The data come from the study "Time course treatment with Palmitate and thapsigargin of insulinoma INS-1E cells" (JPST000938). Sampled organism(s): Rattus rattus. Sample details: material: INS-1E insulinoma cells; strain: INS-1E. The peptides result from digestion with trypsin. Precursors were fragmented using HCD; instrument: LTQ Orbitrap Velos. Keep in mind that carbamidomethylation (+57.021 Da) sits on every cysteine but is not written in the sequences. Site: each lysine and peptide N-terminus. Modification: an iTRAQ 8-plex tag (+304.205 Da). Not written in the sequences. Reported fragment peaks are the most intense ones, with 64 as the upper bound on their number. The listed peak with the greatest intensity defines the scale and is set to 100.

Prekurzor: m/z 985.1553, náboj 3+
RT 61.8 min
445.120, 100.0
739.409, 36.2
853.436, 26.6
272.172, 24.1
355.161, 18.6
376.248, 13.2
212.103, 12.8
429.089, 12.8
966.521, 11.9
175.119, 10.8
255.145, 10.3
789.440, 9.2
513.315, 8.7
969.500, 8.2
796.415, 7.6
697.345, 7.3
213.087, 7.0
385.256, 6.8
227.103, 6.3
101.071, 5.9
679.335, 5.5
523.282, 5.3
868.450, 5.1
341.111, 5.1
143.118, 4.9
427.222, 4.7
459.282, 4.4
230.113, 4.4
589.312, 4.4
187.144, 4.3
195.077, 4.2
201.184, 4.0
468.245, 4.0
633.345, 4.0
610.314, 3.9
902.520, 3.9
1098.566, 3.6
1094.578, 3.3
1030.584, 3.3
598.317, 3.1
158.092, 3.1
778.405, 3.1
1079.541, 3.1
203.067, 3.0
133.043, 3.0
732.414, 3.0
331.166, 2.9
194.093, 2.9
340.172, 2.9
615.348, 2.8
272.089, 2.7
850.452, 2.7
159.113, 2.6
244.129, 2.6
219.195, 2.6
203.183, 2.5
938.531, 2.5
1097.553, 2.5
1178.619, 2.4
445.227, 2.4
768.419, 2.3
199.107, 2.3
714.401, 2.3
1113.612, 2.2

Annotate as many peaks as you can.
y1 +R (175.12); y2 +P (272.17); y3 +L (385.26); y4 +Q (513.32); y6 +PE (739.41); y7 +E (868.45); y8 +T (969.50); y9 +Q (1097.55); b1 +A (376.25); b2 +M[+15.9949] (523.28); b3 +S (610.31); b4 +S (697.35); b5 +V (796.42); b6 +G (853.44); b7 +I (966.52); b8 +Q (1094.58); y1-NH3 (158.09); y2-NH3 (255.15); y7-H2O (850.45); b2-CH4SO (459.28); b4-CH4SO (633.35); b4-H2O (679.34); b5-CH4SO (732.41); b5-H2O (778.41); b6-CH4SO (789.44); b7-CH4SO (902.52); b8-CH4SO (1030.58); a5 (768.42); a7 (938.53); EP-CO internal (199.11); SD internal (203.07); QT-H2O internal (212.10); EP internal (227.10); QT internal (230.11); SVG internal (244.13); SSVG internal (331.17); PEQ internal (355.16); PEQL internal (468.25); imm(Q) (101.07); imm(C(cam)) (133.04)

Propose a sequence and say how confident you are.
AM[+15.9949]SSVGIQTISDCSVQTEPEQLPR
Confidence: 0.99

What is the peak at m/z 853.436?
The peak at m/z 853.436 belongs to b6, i.e. the first 6 residues (AMSSVG), charge 1+.

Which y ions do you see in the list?
y1, y2, y3, y4, y6, y7, y8 and y9.

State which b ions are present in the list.
b1, b2, b3, b4, b5, b6, b7 and b8.

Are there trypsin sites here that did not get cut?
None.